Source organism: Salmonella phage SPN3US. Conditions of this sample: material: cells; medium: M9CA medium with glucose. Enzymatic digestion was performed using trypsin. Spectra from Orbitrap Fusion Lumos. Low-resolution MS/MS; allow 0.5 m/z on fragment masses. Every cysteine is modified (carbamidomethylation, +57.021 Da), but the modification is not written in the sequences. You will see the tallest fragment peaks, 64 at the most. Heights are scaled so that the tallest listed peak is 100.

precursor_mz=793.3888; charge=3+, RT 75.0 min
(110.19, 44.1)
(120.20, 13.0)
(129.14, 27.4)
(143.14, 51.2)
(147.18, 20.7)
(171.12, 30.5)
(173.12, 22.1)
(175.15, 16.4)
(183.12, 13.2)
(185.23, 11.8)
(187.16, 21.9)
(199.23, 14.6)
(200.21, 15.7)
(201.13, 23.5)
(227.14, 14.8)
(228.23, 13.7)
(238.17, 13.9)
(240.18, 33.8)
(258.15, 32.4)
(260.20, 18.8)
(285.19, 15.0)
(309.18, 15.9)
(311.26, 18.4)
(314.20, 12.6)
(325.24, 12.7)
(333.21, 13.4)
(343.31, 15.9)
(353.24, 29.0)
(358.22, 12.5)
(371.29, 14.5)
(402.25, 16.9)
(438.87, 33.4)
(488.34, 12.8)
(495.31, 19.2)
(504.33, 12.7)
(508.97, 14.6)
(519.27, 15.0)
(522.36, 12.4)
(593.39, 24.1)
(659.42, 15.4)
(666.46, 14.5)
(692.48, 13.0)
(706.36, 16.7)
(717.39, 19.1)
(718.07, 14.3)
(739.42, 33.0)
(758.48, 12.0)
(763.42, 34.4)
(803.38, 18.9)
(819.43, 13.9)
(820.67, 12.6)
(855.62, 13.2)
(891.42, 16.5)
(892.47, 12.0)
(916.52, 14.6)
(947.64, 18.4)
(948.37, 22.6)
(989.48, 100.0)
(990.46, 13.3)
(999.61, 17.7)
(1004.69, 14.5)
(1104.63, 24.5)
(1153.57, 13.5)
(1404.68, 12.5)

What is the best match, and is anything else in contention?
AVSLINAM[Oxidation]EPEMEKLSDDELK (prob. 0.90) / AVSLINAMEPEM[Oxidation]EKLSDDELK (prob. 0.10)

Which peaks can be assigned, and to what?
129.14 y1-H2O, 143.14 a2, 147.18 y1, 171.12 b2, 240.18 b3-H2O, 258.15 b3, 260.20 y2, 353.24 b4-H2O, 371.29 b4, 504.33 y4, 706.36 y6, 717.39 y12++, 819.43 y7, 855.62 y14++, 948.37 y16++, 1004.69 y17++, 1104.63 y19++, 1153.57 b11-H2O

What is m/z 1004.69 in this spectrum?
m/z 1004.69 is y17++: the last 17 residues (INAMEPEMEKLSDDELK), charge 2+.

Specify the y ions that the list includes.
y1, y2, y4, y6, y7, y12, y14, y16, y17 and y19.

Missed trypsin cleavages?
1, on the C-terminal side of K14.